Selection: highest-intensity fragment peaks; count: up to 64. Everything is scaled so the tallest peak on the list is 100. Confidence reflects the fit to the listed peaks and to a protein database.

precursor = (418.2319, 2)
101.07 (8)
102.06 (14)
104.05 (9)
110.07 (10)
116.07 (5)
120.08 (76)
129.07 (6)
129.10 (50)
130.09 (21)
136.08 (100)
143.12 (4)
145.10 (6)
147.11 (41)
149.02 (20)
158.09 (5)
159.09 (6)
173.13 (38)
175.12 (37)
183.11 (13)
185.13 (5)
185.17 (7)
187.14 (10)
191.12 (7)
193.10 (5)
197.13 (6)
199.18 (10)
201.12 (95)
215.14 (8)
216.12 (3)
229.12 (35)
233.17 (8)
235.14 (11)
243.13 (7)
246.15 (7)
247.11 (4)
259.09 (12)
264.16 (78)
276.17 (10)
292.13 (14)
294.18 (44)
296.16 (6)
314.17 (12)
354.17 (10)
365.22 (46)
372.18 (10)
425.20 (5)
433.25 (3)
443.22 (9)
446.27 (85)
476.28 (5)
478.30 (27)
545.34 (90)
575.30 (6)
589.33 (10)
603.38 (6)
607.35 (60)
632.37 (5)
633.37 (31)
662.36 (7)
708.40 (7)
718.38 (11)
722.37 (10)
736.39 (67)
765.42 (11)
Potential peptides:
1. VEEIAFK [confident, 99%]
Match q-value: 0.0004
Protein match: Acetyl-CoA carboxylase, putative (Tb08.10K10.720, Q57YR7)
Protein positions: 433-439
Order not shown by the fragments: none
Fragment matches: a2 = 201.12, Imm-F = 120.08, y6 = 736.39, y5 = 607.35, y1-H2O = 129.10, y3 = 365.22, y2 = 294.18, y1 = 147.11, b2 = 229.12, y4 = 478.30, y1-NH3 = 130.09, Imm-E = 102.06, EIA internal = 314.17, y6-H2O = 718.38, y5-H2O = 589.33, EEI internal = 372.18, EEI-H2O internal = 354.17, y2-H2O = 276.17, EEIA internal = 443.22, EIA-H2O internal = 296.16

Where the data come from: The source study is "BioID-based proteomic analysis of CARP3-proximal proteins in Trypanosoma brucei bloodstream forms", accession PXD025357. The analysed material came from Trypanosoma brucei. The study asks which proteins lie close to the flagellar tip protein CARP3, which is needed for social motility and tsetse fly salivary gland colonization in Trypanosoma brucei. Conditions of this sample: material: cells; time: bloodstream form. Cleavage enzyme: trypsin. Analysis was carried out on Q Exactive. These are deconvoluted peaks, so an ion of higher charge, the precursor included, can appear at its 1+ m/z.